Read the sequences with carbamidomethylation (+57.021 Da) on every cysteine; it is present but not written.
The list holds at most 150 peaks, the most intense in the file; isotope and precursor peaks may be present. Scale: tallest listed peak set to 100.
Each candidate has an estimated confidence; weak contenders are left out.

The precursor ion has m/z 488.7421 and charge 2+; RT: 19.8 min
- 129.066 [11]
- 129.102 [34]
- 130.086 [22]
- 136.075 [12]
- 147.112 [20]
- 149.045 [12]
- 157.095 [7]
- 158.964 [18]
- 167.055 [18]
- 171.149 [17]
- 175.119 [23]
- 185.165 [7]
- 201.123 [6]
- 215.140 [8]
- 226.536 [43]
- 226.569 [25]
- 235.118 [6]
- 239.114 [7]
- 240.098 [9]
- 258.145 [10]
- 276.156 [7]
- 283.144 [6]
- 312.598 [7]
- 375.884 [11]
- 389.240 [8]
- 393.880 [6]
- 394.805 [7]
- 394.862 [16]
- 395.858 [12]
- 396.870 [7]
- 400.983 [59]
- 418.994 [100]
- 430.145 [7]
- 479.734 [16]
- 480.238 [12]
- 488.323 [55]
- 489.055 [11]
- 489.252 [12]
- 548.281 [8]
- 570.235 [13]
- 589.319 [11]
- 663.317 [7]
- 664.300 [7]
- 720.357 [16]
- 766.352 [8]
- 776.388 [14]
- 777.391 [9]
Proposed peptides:
1. QQMAELEK [99%]
Molecular formula: C40H69N11O15S
Calculated mass: 975.4695 Da
Precursor error: +0.1 ppm
Cleavages seen: 5 of 7
Observed mass: 975.470 Da
Residues the ladder does not order: A4-E5
Peak labels:
mz,ion
129.10,y1-H2O
130.09,y1-NH3
147.11,y1
239.11,b2-H2O
240.10,b2-NH3
258.15,y2-H2O
276.16,y2
389.24,y3
479.73,prec-H2O²⁺
480.24,prec-H2O²⁺ M+1
570.24,b5-H2O
589.32,y5
720.36,y6

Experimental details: Derived from Fomitopsis pinicola. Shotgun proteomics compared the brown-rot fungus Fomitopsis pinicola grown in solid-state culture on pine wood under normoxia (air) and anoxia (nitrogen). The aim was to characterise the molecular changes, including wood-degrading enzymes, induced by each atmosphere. Enzyme used for proteolysis: trypsin. The instrument used was Orbitrap Exploris 480.